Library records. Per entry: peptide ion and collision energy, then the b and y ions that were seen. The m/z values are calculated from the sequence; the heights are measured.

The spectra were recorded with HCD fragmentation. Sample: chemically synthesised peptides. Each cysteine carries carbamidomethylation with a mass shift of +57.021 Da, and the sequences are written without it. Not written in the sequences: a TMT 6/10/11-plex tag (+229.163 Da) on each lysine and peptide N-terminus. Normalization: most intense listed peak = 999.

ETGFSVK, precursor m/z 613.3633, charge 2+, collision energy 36
<pre>
359.213 / 969 (b(1))
376.276 / 809 (y(1))
460.260 / 310 (b(2))
475.344 / 260 (y(2))
517.282 / 150 (b(3))
562.376 / 400 (y(3))
664.350 / 410 (b(4))
751.382 / 559 (b(5))
766.466 / 390 (y(5))
850.451 / 340 (b(6))
867.514 / 999 (y(6))
</pre>

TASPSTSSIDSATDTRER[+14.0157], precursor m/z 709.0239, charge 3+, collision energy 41
<pre>
189.135 / 609 (y(1))
237.643 / 40 (y(3)^2)
288.167 / 969 (y(4)^2)
318.177 / 130 (y(2))
331.218 / 330 (b(1))
345.680 / 30 (y(5)^2)
396.204 / 50 (y(6)^2)
402.255 / 370 (b(2))
431.723 / 50 (y(7)^2)
474.278 / 20 (y(3))
475.239 / 629 (y(8)^2)
489.287 / 999 (b(3))
532.752 / 50 (y(9)^2)
575.326 / 200 (y(4))
589.294 / 20 (y(10)^2)
632.810 / 30 (y(11)^2)
673.372 / 290 (b(5))
676.326 / 20 (y(12)^2)
690.353 / 40 (y(5))
726.850 / 20 (y(13)^2)
791.401 / 50 (y(6))
818.892 / 30 (y(15)^2)
861.452 / 110 (b(7))
862.438 / 90 (y(7))
904.447 / 20 (b(16)^2)
948.484 / 140 (b(8))
949.470 / 190 (y(8))
1176.595 / 60 (b(10))
1177.581 / 70 (y(10))
</pre>

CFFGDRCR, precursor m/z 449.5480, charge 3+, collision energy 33
<pre>
175.119 / 320 (y(1))
246.129 / 999 (y(3)^2)
303.642 / 50 (y(4)^2)
332.153 / 70 (y(5)^2)
335.150 / 240 (y(2))
390.201 / 829 (b(1))
405.687 / 80 (y(6)^2)
479.222 / 180 (y(7)^2)
491.251 / 80 (y(3))
506.747 / 110 (b(6)^2)
537.269 / 849 (b(2))
586.763 / 100 (b(7)^2)
663.299 / 20 (y(5))
684.338 / 70 (b(3))
741.359 / 40 (b(4))
856.386 / 170 (b(5))
</pre>

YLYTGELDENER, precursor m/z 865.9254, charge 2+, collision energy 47
<pre>
175.119 / 719 (y(1))
304.162 / 120 (y(2))
393.234 / 999 (b(1))
418.204 / 230 (y(3))
506.318 / 480 (b(2))
547.247 / 380 (y(4))
662.274 / 40 (y(5))
669.381 / 150 (b(3))
770.429 / 70 (b(4))
775.358 / 50 (y(6))
827.450 / 90 (b(5))
956.493 / 70 (b(6))
961.422 / 30 (y(8))
1062.470 / 10 (y(9))
1184.604 / 10 (b(8))
</pre>

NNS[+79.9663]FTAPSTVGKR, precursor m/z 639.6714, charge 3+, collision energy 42
<pre>
175.119 / 999 (y(1))
266.692 / 30 (y(2)^2)
295.203 / 80 (y(3)^2)
344.213 / 729 (b(1))
344.737 / 150 (y(4)^2)
395.261 / 130 (y(5)^2)
438.777 / 40 (y(6)^2)
458.256 / 569 (b(2))
487.303 / 889 (y(7)^2)
522.822 / 330 (y(8)^2)
532.377 / 40 (y(2))
589.398 / 190 (y(3))
646.880 / 160 (y(10)^2)
688.467 / 90 (y(4))
730.379 / 70 (y(11)^2)
789.514 / 80 (y(5))
876.546 / 130 (y(6))
973.599 / 719 (y(7))
1044.636 / 170 (y(8))
1145.684 / 110 (y(9))
</pre>

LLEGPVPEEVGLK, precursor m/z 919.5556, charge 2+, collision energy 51
<pre>
343.254 / 999 (b(1))
376.276 / 210 (y(1))
456.338 / 350 (b(2))
489.360 / 50 (y(2))
546.381 / 110 (y(3))
585.381 / 270 (b(3))
642.402 / 210 (b(4))
645.450 / 40 (y(4))
739.455 / 30 (b(5))
838.524 / 20 (b(6))
1000.588 / 10 (y(7))
</pre>

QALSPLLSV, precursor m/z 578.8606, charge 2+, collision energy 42
<pre>
118.086 / 130 (y(1))
205.118 / 360 (y(2))
358.229 / 260 (b(1))
429.266 / 470 (b(2))
542.350 / 470 (b(3))
629.382 / 999 (b(4))
726.435 / 80 (b(5))
839.519 / 380 (b(6))
952.603 / 20 (b(7))
</pre>

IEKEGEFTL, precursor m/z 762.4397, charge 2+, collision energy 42
<pre>
132.102 / 60 (y(1))
233.150 / 210 (y(2))
343.254 / 559 (b(1))
472.297 / 549 (b(2))
479.802 / 300 (b(4)^2)
508.313 / 280 (b(5)^2)
572.834 / 999 (b(6)^2)
646.369 / 240 (b(7)^2)
696.892 / 80 (b(8)^2)
829.555 / 20 (b(3))
1015.619 / 40 (b(5))
1052.583 / 80 (y(7))
1144.661 / 60 (b(6))
1181.625 / 110 (y(8))
1291.730 / 10 (b(7))
</pre>

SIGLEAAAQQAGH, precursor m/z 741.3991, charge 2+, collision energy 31
<pre>
156.077 / 999 (y(1))
213.098 / 799 (y(2))
284.135 / 490 (y(3))
317.202 / 140 (b(1))
412.194 / 160 (y(4))
430.286 / 140 (b(2))
487.308 / 90 (b(3))
540.253 / 70 (y(5))
600.392 / 140 (b(4))
611.290 / 110 (y(6))
682.327 / 60 (y(7))
729.434 / 350 (b(5))
753.364 / 70 (y(8))
800.472 / 350 (b(6))
871.509 / 480 (b(7))
882.406 / 30 (y(9))
942.546 / 440 (b(8))
995.490 / 10 (y(10))
1052.512 / 50 (y(11))
1070.604 / 330 (b(9))
1165.596 / 30 (y(12))
1198.663 / 260 (b(10))
1269.700 / 220 (b(11))
1326.721 / 290 (b(12))
</pre>

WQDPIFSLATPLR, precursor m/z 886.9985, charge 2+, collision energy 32
<pre>
175.119 / 95 (y(1))
385.256 / 48 (y(3))
416.250 / 190 (b(1))
544.308 / 143 (b(2))
659.335 / 999 (b(3))
869.472 / 95 (b(5))
1114.662 / 761 (y(10))
1229.689 / 95 (y(11))
1357.747 / 95 (y(12))
</pre>

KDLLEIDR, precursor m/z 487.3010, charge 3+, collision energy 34
<pre>
175.119 / 869 (y(1))
290.146 / 20 (y(2))
294.218 / 70 (b(1)^2)
351.731 / 999 (b(2)^2)
403.230 / 130 (y(3))
408.273 / 190 (b(3)^2)
464.815 / 210 (b(4)^2)
529.337 / 589 (b(5)^2)
532.273 / 60 (y(4))
585.879 / 110 (b(6)^2)
643.392 / 649 (b(7)^2)
645.357 / 60 (y(5))
758.441 / 150 (y(6))
873.468 / 30 (y(7))
</pre>